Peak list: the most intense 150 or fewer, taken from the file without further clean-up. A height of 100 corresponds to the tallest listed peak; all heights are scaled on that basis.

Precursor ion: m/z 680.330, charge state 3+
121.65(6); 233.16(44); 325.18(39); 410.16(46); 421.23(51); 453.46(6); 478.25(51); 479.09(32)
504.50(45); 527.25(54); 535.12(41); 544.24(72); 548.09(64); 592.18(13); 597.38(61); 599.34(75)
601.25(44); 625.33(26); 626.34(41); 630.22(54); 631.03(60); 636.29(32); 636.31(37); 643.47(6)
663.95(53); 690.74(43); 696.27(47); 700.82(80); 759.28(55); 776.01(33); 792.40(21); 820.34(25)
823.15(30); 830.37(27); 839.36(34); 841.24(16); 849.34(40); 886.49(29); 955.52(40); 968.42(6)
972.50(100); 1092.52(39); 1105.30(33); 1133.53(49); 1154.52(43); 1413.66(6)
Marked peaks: y6 636.31; y9 968.42; y11 1154.52; b6 625.33; y8-NH3 820.34
Peptide: TAQQPVLFSVMNSSEAAMK [high, 90%]
Chemical formula: C87H143N23O29S2
Calculated mass: 2037.9863 Da
Explained intensity: 7%
Backbone bonds with an ion: 4 of 18
Precursor neutral mass: 2037.968 Da
Stretches of unproven order: T1-V6, L7-F8, S9-V10, M11-S13, S14-K19

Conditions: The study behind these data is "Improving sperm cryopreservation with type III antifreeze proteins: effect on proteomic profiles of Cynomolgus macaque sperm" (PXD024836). Protein digestion was performed with trypsin. Mass spectrometer: timsTOF Pro.